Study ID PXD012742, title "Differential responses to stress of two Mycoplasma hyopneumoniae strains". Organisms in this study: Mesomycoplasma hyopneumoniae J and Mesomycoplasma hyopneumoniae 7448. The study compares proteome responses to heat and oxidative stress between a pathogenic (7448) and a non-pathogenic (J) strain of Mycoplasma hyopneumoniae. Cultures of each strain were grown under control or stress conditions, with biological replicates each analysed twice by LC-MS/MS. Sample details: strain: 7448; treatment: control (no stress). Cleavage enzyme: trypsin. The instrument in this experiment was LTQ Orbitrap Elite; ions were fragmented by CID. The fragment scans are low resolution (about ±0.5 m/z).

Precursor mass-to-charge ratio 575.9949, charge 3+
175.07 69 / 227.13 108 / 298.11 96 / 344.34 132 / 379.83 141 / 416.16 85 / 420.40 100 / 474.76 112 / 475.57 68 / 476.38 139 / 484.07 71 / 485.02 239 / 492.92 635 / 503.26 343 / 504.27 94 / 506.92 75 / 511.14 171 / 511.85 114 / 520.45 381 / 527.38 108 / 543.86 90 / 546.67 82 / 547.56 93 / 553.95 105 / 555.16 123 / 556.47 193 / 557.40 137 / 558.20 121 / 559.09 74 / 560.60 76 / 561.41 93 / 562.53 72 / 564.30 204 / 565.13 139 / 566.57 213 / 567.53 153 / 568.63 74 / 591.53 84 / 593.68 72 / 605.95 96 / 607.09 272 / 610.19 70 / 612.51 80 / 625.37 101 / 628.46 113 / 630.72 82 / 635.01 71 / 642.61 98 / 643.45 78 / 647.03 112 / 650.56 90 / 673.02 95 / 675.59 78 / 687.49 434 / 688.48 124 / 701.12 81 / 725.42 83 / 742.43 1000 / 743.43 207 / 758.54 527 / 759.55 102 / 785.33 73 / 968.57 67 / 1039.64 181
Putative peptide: RQLETNPEAIASIKR
Probability correct: 0.99
Modified residues: none
Calculated monoisotopic mass: 1724.9533 Da
Precursor error: +5.5 ppm
Matched intensity: 56%
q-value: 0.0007
From protein: Chaperone protein DnaK (dnaK, Q4AAR4)
Location: 57-71
Protein's organism: Mesomycoplasma hyopneumoniae
Measured neutral mass: 1724.963 Da
Stretches of unproven order: Q2-E4, I10-A11, S12-K14
Assignments:
y1	175.07
y6++	344.34
y7++	379.83
b7++	420.40
y9-H2O++	484.07
b8++	485.02
y9++	492.92
y4	503.26
y4 M+1	504.27
b9++	520.45
b4	527.38
y11-H2O++	591.53
b11++	612.51
b5	628.46
b12-H2O++	647.03
y6	687.49
y6 M+1	688.48
b6-NH3	725.42
b6	742.43
b6 M+1	743.43
y7	758.54
y7 M+1	759.55
y14++	785.33
b8	968.57
b9	1039.64